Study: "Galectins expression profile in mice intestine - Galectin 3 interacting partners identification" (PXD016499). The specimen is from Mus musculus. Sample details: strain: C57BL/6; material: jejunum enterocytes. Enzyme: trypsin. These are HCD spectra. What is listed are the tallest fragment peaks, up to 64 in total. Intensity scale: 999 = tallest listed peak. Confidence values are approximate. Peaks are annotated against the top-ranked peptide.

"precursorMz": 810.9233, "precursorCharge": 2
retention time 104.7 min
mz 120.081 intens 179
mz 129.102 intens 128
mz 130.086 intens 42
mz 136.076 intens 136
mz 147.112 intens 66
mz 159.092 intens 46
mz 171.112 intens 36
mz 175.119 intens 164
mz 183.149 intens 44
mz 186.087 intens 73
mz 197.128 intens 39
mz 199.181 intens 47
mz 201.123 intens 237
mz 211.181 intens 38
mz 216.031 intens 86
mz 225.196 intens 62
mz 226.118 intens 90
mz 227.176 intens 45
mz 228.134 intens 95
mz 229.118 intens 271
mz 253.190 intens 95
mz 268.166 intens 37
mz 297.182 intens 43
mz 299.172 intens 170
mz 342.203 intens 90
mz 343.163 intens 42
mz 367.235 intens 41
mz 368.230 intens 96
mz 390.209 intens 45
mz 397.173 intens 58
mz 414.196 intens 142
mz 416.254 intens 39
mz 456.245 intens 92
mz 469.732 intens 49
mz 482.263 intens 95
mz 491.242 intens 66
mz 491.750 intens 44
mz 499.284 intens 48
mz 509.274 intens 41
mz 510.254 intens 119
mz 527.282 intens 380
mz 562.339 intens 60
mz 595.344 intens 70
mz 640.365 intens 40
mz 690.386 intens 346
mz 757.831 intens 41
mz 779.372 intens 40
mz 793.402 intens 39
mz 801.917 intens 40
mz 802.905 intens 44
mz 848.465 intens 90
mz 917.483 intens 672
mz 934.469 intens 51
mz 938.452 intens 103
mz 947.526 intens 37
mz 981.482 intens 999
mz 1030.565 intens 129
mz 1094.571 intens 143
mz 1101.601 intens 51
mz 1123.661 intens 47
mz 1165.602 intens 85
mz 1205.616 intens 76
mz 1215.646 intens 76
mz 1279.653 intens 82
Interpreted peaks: 175.12 = y1 +R | 390.21 = y3 +NT | 981.48 = y8 | 491.24 = y8^2 | 1094.57 = y9 +L | 1165.60 = y10 +A | 1279.65 = y11 +N | 229.12 = b2 +DL | 342.20 = b3 +L | 456.25 = b4 +N | 527.28 = b5 +A | 640.37 = b6 +L | 917.48 = y8-CH4SO | 1030.57 = y9-CH4SO | 1101.60 = y10-CH4SO | 1215.65 = y11-CH4SO | 509.27 = b5-H2O | 510.25 = b5-NH3 | 201.12 = a2 | 499.28 = a5 | 801.92 = precursor-H2O^2 | 186.09 = internal NA | 199.18 = internal LL-CO | 227.18 = internal LL | 228.13 = internal LN | 299.17 = internal LNA | 120.08 = immonium F
Interpretation: DLLNALPSM(+15.99)FINTR (confidence 99%)
Modified residues: oxidation on M9; Calculated mass: 1619.8341 Da; Precursor error: -1.3 ppm; Backbone bonds with an ion: 7 of 13; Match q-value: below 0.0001; From protein: SEC24 homolog B, COPII coat complex component (Sec24b, Q80ZX0); Protein positions: 754-767; Protein's organism: Mus musculus; Precursor neutral mass: 1619.832 Da; Stretches of unproven order: D1-L2, P7-I11, N12-T13